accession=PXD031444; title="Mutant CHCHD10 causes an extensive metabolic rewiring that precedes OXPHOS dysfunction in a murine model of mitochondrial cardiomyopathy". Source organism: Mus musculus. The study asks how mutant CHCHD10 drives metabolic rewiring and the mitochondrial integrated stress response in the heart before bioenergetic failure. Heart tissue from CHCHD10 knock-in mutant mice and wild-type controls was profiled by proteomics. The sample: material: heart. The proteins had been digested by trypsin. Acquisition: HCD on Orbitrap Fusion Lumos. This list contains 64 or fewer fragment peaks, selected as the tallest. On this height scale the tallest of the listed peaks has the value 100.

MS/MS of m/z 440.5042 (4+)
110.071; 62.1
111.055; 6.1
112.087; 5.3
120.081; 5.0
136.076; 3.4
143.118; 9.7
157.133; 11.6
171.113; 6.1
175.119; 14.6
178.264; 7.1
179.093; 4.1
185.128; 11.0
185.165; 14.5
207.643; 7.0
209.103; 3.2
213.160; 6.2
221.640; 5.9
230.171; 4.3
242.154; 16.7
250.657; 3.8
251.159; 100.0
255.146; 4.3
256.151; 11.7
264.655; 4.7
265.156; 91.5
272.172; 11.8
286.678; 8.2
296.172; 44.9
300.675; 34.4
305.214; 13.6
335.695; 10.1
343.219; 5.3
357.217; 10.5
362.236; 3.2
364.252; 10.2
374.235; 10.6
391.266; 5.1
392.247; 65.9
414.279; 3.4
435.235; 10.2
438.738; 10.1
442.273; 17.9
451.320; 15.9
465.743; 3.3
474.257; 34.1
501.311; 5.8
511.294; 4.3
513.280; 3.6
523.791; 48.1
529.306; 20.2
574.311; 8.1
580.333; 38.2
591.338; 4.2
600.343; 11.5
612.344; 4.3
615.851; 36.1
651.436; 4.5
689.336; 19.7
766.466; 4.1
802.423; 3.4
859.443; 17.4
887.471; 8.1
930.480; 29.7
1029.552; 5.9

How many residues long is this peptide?
Number of residues: 13.

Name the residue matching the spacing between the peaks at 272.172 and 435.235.
The difference is 163.063, which corresponds to tyrosine (Y), residue mass 163.063.

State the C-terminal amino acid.
Arginine [R].

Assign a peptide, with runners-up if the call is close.
(tmtpro)-SHALVAGIDRYPR
How sure: high

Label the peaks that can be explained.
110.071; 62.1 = Imm-H
111.055; 6.1 = ?
112.087; 5.3 = Imm-R-17
120.081; 5.0 = ?
136.076; 3.4 = Imm-Y
143.118; 9.7 = int(VA-28)
157.133; 11.6 = int(AL-28)
171.113; 6.1 = int(VA)
175.119; 14.6 = y1
178.264; 7.1 = ?
179.093; 4.1 = ?
185.128; 11.0 = int(AL)
185.165; 14.5 = int(LV-28)
207.643; 7.0 = ?
209.103; 3.2 = int(HA)
213.160; 6.2 = int(LV)
221.640; 5.9 = ?
230.171; 4.3 = ?
242.154; 16.7 = ?
250.657; 3.8 = ?
251.159; 100.0 = ?
255.146; 4.3 = y2-17
256.151; 11.7 = b2-18^2
264.655; 4.7 = ?
265.156; 91.5 = b2^2
272.172; 11.8 = y2
286.678; 8.2 = ?
296.172; 44.9 = y4^2
300.675; 34.4 = b3^2
305.214; 13.6 = tag ion
335.695; 10.1 = ?
343.219; 5.3 = ?
357.217; 10.5 = b4^2
362.236; 3.2 = ?
364.252; 10.2 = a1
374.235; 10.6 = ?
391.266; 5.1 = ?
392.247; 65.9 = b1
414.279; 3.4 = ?
435.235; 10.2 = y3
438.738; 10.1 = y7^2
442.273; 17.9 = b6^2
451.320; 15.9 = ?
465.743; 3.3 = y8-17^2
474.257; 34.1 = y8^2
501.311; 5.8 = a2
511.294; 4.3 = b2-18
513.280; 3.6 = ?
523.791; 48.1 = y9^2
529.306; 20.2 = b2
574.311; 8.1 = y4-17
580.333; 38.2 = y10^2
591.338; 4.2 = y4
600.343; 11.5 = b3
612.344; 4.3 = ?
615.851; 36.1 = y11^2
651.436; 4.5 = ?
689.336; 19.7 = y5-17
766.466; 4.1 = ?
802.423; 3.4 = y6-17
859.443; 17.4 = y7-17
887.471; 8.1 = ?
930.480; 29.7 = y8-17
1029.552; 5.9 = y9-17

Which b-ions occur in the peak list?
b1, b2, b3, b4 and b6.

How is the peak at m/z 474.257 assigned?
m/z 474.257: y8^2, the last 8 residues (AGIDRYPR), charge 2+.

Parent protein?
Large ribosomal subunit protein eL27 (Rpl27, P61358), residues 39 to 51.

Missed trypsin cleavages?
It contains 1, located after R10.